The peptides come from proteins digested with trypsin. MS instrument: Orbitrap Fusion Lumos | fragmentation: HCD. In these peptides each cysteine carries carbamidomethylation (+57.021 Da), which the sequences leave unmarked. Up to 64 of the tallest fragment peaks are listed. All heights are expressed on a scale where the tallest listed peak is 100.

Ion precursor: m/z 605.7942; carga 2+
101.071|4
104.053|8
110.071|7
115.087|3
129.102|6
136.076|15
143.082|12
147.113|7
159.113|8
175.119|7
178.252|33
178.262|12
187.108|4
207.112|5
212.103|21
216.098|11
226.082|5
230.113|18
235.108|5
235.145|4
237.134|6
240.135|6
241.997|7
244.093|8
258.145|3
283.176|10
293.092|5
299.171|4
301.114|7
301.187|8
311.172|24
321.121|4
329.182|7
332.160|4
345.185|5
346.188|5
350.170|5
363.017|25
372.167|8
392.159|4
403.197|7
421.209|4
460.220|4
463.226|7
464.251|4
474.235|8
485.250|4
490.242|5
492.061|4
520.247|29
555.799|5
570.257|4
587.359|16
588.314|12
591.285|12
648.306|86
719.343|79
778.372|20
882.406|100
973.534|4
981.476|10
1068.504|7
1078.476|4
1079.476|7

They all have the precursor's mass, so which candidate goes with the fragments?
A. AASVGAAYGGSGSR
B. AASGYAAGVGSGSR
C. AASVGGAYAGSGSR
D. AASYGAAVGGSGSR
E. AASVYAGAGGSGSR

Choice E (AASVYAGAGGSGSR). Matched b and y ions per candidate: 9 for A, 6 for B, 8 for C, 7 for D and 12 for E.

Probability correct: 0.99
Annotated peaks: 882.406 is y(10), 648.306 is y(8), 719.343 is y(9), 520.247 is y(6), 311.172 is b(4)-H2O, 212.103 is b(3)-H2O, 230.113 is b(3), 136.076 is imm(Y), 591.285 is y(7), 143.082 is b(2), 981.476 is y(11), 474.235 is b(5)-H2O, 159.113 is int(SV-CO), 301.187 is a(4), 463.226 is y(5), 329.182 is b(4), 1068.504 is y(12), 175.119 is y(1), 240.135 is int(ASV-H2O), 207.112 is int(YA-CO), 235.108 is int(YA), 350.170 is int(SVY), 421.209 is int(ASVY), 187.108 is int(SV), 332.160 is int(SVY-H2O), 115.087 is a(2), 258.145 is int(ASV)